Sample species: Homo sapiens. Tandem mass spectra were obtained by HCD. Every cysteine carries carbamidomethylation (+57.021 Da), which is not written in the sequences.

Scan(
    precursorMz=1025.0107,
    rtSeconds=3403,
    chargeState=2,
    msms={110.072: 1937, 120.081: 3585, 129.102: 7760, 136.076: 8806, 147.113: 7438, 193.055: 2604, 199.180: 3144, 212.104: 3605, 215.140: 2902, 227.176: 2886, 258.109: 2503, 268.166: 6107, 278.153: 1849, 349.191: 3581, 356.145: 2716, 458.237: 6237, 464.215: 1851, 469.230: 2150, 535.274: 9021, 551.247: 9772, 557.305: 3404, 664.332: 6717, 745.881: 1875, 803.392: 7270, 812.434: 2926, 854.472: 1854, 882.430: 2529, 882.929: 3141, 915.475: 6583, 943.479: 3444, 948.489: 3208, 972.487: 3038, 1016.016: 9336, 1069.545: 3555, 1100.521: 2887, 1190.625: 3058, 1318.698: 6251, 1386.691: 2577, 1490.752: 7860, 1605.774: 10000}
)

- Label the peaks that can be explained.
  129.102 [y1-H2O], 147.113 [y1], 199.180 [internal-II-CO], 215.140 [internal-TI], 227.176 [internal-II], 268.166 [b3-H2O], 278.153 [y2], 349.191 [y3], 464.215 [y4], 551.247 [y5], 664.332 [y6], 745.881 [y14++], 803.392 [y15++], 882.430 [y17++], 882.929 [y17++ isotope], 948.489 [y9], 1016.016 [precursor-H2O++], 1190.625 [y11], 1318.698 [y12], 1490.752 [y14], 1605.774 [y15]

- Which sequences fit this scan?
  ATISAN[+0.9840]GDKEIGNIISDAMK
Confidence: 99%

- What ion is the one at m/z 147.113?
  m/z 147.113 represents y1, namely the last residue (K), charge 1+.